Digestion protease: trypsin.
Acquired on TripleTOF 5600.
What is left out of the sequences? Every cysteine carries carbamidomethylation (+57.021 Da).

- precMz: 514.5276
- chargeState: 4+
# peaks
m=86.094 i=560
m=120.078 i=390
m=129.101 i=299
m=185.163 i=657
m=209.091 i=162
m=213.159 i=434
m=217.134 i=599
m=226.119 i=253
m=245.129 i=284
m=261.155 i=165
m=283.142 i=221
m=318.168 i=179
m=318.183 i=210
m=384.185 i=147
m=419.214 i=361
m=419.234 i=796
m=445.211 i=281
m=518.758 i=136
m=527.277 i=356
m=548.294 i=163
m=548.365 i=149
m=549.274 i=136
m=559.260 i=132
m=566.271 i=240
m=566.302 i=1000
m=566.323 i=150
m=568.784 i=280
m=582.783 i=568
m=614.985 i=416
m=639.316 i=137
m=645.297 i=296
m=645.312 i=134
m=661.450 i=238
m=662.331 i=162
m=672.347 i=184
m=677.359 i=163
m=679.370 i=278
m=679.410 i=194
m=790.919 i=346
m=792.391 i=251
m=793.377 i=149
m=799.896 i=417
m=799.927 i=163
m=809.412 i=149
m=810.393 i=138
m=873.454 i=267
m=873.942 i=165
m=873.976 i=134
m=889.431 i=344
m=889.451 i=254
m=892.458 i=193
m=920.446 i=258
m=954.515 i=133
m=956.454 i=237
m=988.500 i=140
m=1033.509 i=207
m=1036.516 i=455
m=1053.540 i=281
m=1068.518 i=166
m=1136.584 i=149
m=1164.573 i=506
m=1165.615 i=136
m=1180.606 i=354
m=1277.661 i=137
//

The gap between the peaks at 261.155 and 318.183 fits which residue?
The residue matching the gap of 57.028 is glycine (G), residue mass 57.021.

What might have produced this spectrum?
#1 VLPFFERPDFQLFTGNK (prob. 99%)

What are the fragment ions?
261.155 [y2], 318.183 [y3], 419.234 [y4], 566.302 [y5], 679.370 [y6], 954.515 [y8], 799.896 [y13++], 873.454 [y14++], 614.985 [y15+++], 213.159 [b2], 129.101 [y1-H2O], 548.294 [y5-H2O], 549.274 [y5-NH3], 662.331 [y6-NH3], 790.919 [y13-H2O++], 810.393 [b13-NH3++], 889.451 [b15-NH3++], 185.163 [a2], 86.094 [imm L/I], 873.942 [y14++ iso1]

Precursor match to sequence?
The error is +9.1 ppm relative to the theoretical m/z of 514.5229.

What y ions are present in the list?
y2, y3, y4, y5, y6, y8, y13, y14 and y15.

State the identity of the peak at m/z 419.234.
The identity of the m/z 419.234 peak is y4: the last 4 residues (TGNK), charge 1+.